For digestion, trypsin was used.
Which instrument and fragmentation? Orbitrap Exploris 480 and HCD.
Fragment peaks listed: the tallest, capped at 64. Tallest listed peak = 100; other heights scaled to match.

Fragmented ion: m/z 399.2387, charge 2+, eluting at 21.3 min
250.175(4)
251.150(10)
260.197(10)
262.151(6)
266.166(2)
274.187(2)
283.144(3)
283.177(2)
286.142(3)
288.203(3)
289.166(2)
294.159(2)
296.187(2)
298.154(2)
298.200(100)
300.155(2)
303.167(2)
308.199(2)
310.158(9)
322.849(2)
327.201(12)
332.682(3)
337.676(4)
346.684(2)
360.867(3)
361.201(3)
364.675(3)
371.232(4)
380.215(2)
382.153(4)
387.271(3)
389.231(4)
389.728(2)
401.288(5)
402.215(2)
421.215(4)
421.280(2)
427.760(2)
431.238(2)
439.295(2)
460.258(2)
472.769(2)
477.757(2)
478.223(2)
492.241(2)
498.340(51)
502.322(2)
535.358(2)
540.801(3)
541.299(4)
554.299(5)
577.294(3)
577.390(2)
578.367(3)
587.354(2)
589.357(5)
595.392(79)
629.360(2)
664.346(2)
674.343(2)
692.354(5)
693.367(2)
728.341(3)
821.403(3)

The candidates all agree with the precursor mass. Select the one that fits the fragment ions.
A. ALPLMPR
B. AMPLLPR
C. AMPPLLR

Best fit: C
Matching the b and y ions to the spectrum gives 0 for A, 3 for B and 5 for C.

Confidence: 95%
Identified fragments:
288.203,y2
298.200,y5^2
308.199,int PPL
401.288,y3
421.280,int PPLL
498.340,y4
578.367,y5-NH3
595.392,y5